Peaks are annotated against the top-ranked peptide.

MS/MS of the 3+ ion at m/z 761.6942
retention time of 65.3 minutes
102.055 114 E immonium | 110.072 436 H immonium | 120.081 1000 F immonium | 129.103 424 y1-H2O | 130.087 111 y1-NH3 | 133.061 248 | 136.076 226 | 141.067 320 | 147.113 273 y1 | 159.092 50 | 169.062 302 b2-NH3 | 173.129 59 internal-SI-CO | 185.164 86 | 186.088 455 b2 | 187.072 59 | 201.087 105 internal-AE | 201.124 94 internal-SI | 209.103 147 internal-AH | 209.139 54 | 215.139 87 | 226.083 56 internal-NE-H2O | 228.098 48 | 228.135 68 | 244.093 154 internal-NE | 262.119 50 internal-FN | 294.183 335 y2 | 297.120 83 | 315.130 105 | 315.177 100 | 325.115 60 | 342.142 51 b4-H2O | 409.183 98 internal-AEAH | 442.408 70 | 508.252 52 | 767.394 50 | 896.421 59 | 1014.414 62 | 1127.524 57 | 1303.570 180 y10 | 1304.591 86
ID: ANSSIAEAHVEDFDFNEIFK
Confidence: 0.60
Precursor neutral mass: 2282.061 Da

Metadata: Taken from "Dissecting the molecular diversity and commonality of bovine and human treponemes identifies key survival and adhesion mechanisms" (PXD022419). Sample conditions: material: cell pellet. The enzyme used for digestion was trypsin. Measured on Q Exactive.